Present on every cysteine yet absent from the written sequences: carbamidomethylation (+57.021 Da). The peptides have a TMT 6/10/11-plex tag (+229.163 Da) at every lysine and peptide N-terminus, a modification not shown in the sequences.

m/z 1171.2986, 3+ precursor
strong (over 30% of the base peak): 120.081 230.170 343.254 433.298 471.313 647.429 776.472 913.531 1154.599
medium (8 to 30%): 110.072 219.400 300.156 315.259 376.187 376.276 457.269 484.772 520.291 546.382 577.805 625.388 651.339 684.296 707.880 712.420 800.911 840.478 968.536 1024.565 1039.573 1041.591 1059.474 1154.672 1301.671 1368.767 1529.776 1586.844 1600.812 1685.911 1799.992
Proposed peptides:
1. IQPGSQQADFLDALIVSMDVIQHETIGK (0.99)
PTMs: only the fixed ones
Formula: C150[13C]8H257N37[15N]2O48S
Calculated monoisotopic mass: 3510.8798 Da
Mass error: -1.7 ppm
Explained intensity: 81%
Bonds covered: 22 of 27
Species: Homo sapiens
Neutral mass: 3510.874 Da
Residues the ladder does not order: P3-G4, L11-D12, S17-M18, D19-V20
Labelled peaks:
376.276 → y1
433.298 → y2
546.382 → y3
647.429 → y4
776.472 → y5
913.531 → y6
457.269 → y6(2+)
1041.591 → y7
1154.672 → y8
1368.767 → y10
1586.844 → y12
1685.911 → y13
343.254 → b1
471.313 → b2
625.388 → b4
712.420 → b5
840.478 → b6
968.536 → b7
1039.573 → b8
1154.599 → b9
1301.671 → b10
1529.776 → b12
1600.812 → b13
1024.565 → y7-NH3
315.259 → a1
300.156 → internal-LDA
376.187 → internal-DFL
110.072 → imm(H)
120.081 → imm(F)
230.170 → cleaved tag

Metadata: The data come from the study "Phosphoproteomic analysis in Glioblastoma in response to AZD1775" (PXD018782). Species: Homo sapiens. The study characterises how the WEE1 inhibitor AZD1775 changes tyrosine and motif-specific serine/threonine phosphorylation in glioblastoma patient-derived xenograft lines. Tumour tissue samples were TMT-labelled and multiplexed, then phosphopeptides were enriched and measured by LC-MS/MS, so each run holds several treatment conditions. The proteins underwent trypsin digestion. Ions fragmented via HCD.